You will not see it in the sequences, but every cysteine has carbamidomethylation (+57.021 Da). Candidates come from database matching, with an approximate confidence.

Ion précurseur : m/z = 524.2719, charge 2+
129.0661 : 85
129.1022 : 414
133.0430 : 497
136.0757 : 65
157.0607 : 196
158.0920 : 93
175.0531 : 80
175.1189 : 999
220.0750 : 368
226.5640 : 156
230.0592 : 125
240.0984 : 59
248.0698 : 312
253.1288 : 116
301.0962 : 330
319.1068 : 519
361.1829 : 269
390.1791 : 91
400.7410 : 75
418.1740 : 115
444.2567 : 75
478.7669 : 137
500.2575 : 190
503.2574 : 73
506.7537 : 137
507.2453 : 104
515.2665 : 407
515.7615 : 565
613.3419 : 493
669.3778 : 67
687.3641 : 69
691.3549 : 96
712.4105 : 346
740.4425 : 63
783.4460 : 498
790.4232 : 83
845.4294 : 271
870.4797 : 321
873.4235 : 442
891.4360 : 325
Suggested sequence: CSAVLRGER, very strong
Modified residues: only the fixed ones; Error: +0.1 ppm; Matched intensity: 77%; Protein's organism: Fervidobacterium pennivorans
Explained peaks:
* 175.12 = y1
* 515.76 = p-17^2
* 319.11 = b3
* 783.45 = y7-17
* 133.04 = a1
* 613.34 = y5-17
* 873.42 = b8
* 515.27 = p-18^2
* 220.08 = a2
* 712.41 = y6-17
* 301.10 = b3-18
* 870.48 = y8-17
* 248.07 = b2
* 845.43 = a8
* 361.18 = y3
* 500.26 = y4-17
* 230.06 = b2-18
* 418.17 = b4
* 158.09 = y1-17
* 390.18 = a4
* 400.74 = y7^2
* 444.26 = y8^2
* 687.36 = b6

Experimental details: Biological source: Fervidobacterium pennivorans DSM 9078. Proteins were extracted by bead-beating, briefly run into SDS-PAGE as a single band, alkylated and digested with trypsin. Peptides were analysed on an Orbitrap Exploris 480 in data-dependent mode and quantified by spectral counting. Sample conditions: strain: DSM 9078; genome: CP003260. The digestion used trypsin. Note that the instrument was Orbitrap Exploris 480.